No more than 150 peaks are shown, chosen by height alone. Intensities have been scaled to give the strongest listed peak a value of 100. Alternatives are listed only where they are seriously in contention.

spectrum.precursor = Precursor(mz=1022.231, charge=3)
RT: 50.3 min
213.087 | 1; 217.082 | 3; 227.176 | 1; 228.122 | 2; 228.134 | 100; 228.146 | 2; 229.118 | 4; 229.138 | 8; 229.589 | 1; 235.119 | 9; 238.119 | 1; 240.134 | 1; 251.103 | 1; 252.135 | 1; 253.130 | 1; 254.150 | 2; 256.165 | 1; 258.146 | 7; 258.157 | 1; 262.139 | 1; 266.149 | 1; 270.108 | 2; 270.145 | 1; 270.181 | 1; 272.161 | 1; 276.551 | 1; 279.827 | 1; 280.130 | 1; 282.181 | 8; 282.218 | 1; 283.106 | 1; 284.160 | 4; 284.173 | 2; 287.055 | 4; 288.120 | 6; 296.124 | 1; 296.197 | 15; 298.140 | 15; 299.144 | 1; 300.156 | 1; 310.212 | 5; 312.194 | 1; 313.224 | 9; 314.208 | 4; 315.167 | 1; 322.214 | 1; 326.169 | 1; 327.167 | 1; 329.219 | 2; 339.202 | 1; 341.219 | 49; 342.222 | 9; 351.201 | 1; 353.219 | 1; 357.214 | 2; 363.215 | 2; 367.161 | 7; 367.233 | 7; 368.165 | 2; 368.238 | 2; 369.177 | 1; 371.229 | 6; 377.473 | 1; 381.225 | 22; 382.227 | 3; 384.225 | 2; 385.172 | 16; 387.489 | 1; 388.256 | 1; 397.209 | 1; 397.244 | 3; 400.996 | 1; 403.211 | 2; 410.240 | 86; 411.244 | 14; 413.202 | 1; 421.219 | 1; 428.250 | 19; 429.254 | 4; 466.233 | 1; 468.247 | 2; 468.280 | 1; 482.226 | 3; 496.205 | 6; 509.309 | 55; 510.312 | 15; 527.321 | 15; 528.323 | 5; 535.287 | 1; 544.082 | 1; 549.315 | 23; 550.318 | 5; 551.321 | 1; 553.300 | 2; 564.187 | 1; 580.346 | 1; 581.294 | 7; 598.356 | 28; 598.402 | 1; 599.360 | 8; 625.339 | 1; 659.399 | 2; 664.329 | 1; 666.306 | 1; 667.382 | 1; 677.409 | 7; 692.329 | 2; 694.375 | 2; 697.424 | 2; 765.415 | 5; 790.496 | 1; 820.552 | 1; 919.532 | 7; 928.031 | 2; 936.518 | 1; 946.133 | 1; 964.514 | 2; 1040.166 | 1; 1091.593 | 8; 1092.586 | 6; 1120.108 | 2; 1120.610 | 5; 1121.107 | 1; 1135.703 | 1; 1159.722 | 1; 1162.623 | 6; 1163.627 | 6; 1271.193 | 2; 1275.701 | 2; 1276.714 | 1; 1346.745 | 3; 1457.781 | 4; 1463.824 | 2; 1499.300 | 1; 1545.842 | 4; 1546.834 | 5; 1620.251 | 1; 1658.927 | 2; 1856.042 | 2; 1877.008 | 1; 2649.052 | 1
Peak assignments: [(284.173, "y2"), (381.225, "y3"), (549.315, "y5"), (677.409, "y6"), (790.496, "y7"), (919.532, "y8"), (1091.593, "y10"), (1162.623, "y11"), (1275.701, "y12"), (1346.745, "y13"), (1545.842, "y15"), (1658.927, "y16"), (928.031, "y18++"), (1120.108, "y22++"), (228.134, "b2"), (341.219, "b3"), (428.250, "b4"), (527.321, "b5"), (598.356, "b6"), (697.424, "b7"), (363.215, "y3-H2O"), (1457.781, "y14-NH3"), (410.240, "b4-H2O"), (509.309, "b5-H2O"), (580.346, "b6-H2O"), (313.224, "a3"), (217.082, "int ES"), (227.176, "int II"), (229.118, "int VE"), (235.119, "int PH"), (240.134, "int SVA-H2O"), (256.165, "int ALA"), (258.146, "int SVA"), (266.149, "int PAP"), (270.108, "int AES-H2O"), (270.181, "int VAV"), (280.130, "int EPA-H2O"), (284.160, "int SPV"), (288.120, "int AES"), (296.197, "int IIS-H2O"), (298.140, "int EPA"), (300.156, "int AVE"), (310.212, "int PVI"), (314.208, "int IIS"), (326.169, "int VEP"), (353.219, "int EIK-H2O"), (357.214, "int SVAV"), (371.229, "int EIK"), (384.225, "int IAQA"), (385.172, "int PAES"), (397.209, "int AVEP"), (397.244, "int SPVI"), (403.211, "int PAPH"), (413.202, "int ESPV"), (468.280, "int EIKP"), (482.226, "int PAESP"), (581.294, "int PAESPV"), (229.138, "b2 M+1"), (299.144, "int EPA M+1"), (342.222, "b3 M+1"), (382.227, "y3 M+1"), (411.244, "b4-H2O M+1"), (429.254, "b4 M+1"), (510.312, "b5-H2O M+1"), (528.323, "b5 M+1"), (550.318, "y5 M+1"), (551.321, "y5 M+2"), (599.360, "b6 M+1"), (1092.586, "y10 M+1"), (1120.610, "y22++ M+1"), (1121.107, "y22++ M+2"), (1163.627, "y11 M+1"), (1276.714, "y12 M+1"), (1546.834, "y15 M+1")]
Proposed peptide: (+43.01)-AIISVAVEPAESPVIAQALAGDEIKPAPHK
Est. probability: 0.90
Runners-up: none found
PTMs: carbamylation on the N-terminus; Theoretical neutral mass: 3063.6605 Da; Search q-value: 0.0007; Protein match: Cysteine synthase (cysK, A0A191W2I1); Protein positions: 196-225; Measured neutral mass: 3063.671 Da; Residues the ladder does not order: A1-I2, P9-S12, P13-V14, A16-Q17, G21-D22, P26-A27, H29-K30

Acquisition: The sample originates from Vibrio anguillarum. Proteins were cut into peptides with trypsin. Instrument used: Q Exactive. Fragmentation used: HCD.